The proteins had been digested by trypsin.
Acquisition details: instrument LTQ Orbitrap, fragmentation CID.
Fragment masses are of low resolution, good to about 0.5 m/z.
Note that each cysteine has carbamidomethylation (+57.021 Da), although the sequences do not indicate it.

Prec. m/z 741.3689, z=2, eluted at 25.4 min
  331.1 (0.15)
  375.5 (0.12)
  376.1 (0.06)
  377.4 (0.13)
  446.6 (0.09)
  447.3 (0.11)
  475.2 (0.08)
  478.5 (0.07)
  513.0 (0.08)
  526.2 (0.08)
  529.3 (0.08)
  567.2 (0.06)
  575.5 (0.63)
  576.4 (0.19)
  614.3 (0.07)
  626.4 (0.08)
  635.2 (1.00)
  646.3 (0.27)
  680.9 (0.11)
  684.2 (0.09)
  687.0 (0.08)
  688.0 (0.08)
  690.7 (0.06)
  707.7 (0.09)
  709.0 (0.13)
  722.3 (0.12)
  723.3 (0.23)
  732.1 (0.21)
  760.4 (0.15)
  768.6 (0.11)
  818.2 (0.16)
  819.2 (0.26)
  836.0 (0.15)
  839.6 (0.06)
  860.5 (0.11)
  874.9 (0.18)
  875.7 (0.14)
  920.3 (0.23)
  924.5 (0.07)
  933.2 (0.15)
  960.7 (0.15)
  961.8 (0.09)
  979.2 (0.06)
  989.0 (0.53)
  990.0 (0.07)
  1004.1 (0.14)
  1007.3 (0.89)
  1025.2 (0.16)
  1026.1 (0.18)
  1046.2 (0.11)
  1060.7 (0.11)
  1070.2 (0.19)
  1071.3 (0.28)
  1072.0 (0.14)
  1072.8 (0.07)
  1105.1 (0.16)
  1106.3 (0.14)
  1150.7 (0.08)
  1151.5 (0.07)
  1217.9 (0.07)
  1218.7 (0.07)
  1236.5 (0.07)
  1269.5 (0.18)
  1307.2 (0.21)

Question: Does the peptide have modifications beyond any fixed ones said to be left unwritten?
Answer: No.

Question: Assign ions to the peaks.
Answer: 646.3 y6 | 760.4 y7 +N | 920.3 y8 +C | 1007.3 y9 +S | 1106.3 y10 +V | 1269.5 y11 +Y | 635.2 y11^2 | 376.1 b3 +IVY | 475.2 b4 +V | 722.3 b6 +SC | 933.2 b8 +NP | 1236.5 b11 +ATM | 818.2 b7-H2O | 819.2 b7-NH3 | 447.3 a4 | 732.1 prec-H2O^2

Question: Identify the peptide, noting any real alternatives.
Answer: {"IVYVSCNPATMAR": "99%"}

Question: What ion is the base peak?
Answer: Peak m/z 635.2 -> y11^2: the last 11 residues (YVSCNPATMAR), charge 2+.